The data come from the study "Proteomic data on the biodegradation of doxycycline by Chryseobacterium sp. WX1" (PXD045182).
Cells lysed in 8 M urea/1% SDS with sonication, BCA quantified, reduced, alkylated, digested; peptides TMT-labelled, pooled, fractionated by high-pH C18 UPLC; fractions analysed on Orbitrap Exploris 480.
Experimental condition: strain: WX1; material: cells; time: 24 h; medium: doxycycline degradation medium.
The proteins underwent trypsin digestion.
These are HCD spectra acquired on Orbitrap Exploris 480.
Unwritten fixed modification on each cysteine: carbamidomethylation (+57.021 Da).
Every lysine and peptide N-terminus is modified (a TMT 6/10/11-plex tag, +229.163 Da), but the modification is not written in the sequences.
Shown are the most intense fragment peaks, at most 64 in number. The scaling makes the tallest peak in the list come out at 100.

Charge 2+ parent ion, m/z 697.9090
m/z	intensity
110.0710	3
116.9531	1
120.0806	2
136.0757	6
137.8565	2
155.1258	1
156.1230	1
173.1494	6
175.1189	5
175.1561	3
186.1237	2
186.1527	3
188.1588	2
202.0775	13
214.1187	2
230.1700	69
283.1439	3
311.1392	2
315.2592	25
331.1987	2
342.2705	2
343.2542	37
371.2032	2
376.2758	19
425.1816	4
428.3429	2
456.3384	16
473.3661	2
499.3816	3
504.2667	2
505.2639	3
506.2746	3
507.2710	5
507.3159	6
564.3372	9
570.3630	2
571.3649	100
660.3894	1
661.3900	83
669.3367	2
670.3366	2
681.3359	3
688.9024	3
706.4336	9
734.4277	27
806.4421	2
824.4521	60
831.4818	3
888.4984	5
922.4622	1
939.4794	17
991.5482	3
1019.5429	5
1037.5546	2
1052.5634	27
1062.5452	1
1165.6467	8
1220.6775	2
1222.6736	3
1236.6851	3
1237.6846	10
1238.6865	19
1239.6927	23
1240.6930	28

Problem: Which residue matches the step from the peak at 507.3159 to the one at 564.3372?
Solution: The gap amounts to 57.0213; the matching residue is glycine (G) at residue mass 57.0215.

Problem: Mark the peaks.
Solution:
Y immonium: 136.0757
tag ion: 230.1700
a1: 315.2592
y4++: 331.1987
b1: 343.2542
y1: 376.2758
a2: 428.3429
b2: 456.3384
y2: 507.3159
y3: 564.3372
b3: 571.3649
y4: 661.3900
parent-H2O++: 688.9024
a4: 706.4336
b4: 734.4277
y5: 824.4521
b5: 831.4818
b6: 888.4984
y6-NH3: 922.4622
y6: 939.4794
a7: 991.5482
b7: 1019.5429
y7: 1052.5634

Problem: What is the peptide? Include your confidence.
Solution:
* ILDYPGMK (prob. 99%)

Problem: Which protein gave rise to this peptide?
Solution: DinB family protein (EU348_09760, A0A411DM56, Chryseobacterium indologenes), residues 158 to 165; number of other genes with the same peptide: 1.

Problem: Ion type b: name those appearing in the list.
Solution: b1, b2, b3, b4, b5, b6 and b7.